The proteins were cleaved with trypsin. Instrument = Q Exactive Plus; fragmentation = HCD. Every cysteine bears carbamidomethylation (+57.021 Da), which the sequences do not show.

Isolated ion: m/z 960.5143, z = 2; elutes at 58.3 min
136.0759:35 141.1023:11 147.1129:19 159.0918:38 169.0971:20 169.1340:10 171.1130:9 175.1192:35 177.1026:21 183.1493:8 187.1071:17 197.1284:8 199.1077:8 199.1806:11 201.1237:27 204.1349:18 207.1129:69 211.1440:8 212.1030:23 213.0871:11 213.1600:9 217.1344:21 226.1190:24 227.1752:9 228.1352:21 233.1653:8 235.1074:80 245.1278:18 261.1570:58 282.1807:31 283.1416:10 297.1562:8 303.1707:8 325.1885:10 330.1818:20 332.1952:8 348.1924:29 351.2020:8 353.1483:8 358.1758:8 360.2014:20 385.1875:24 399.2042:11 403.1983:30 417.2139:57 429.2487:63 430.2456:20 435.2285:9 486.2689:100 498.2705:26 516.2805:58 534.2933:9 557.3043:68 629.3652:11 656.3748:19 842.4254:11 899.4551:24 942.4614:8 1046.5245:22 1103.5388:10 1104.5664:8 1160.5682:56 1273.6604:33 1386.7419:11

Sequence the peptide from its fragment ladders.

The precursor appears at m/z 960.5143 with charge 2+; its neutral mass is 1919.014 Da.

y fragments, read from the C-terminus, starting with one water and one proton (19.018):
y1 147.1129: +128.0951 = K
y2 204.1349: +57.0220 = G
y3 261.1570: +57.0221 = G
y4 332.1952: +71.0382 = A
y5 429.2487: +97.0535 = P
y6 486.2689: +57.0202 = G
y7 557.3043: +71.0354 = A
y8 656.3748: +99.0705 = V
y10 842.4254: +186.0506 = possibly A + D, or E + G (order not shown)
y11 899.4551: +57.0297 = G
y12 1046.5245: +147.0694 = F
y13 1103.5388: +57.0143 = G
y14 1160.5682: +57.0294 = G
y15 1273.6604: +113.0922 = L/I
y16 1386.7419: +113.0815 = L/I
Spacing between the final y ion and MH+: 533.28 = unidentified residues

b fragments, read from the N-terminus, starting with one proton (1.007):
b2 235.1074: +234.1001 = possibly A + Y, or F + S, or H + P (order not shown)
b3 348.1924: +113.0850 = L/I
b4 435.2285: +87.0361 = S
b5 534.2933: +99.0648 = V

So far the sequence reads {234.1001}LSVLLGGFG{186.0506}VAGPAGGK, with masses in place of the unread parts. L is written for L/I.

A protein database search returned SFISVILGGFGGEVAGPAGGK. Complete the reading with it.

234.1001 = SF (calculated 234.100)
186.0506 = GE (calculated 186.064)
Its calculated mass is 1919.015 Da, and the precursor gives 1919.014.

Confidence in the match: 0.99
Ions assigned: int. PA-CO at 141.10 | y1 at 147.11 | int. PA at 169.10 | int. LG at 171.11 | y2-NH3 at 187.11 | int. IL-CO at 199.18 | int. IS at 201.12 | y2 at 204.13 | a2 at 207.11 | int. VI at 213.16 | int. AGP at 226.12 | int. IL at 227.18 | int. LGG at 228.14 | b2 at 235.11 | y3 at 261.16 | int. GPAG at 283.14 | int. AGPA at 297.16 | int. VAGP at 325.19 | b3-H2O at 330.18 | y4 at 332.20 | b3 at 348.19 | b4-H2O at 417.21 | y5 at 429.25 | b4 at 435.23 | y6 at 486.27 | b5-H2O at 516.28 | b5 at 534.29 | y7 at 557.30 | b6-H2O at 629.37 | y8 at 656.37 | y10 at 842.43 | y11 at 899.46 | y12 at 1046.52 | y13 at 1103.54 | y14 at 1160.57 | y15 at 1273.66 | y16 at 1386.74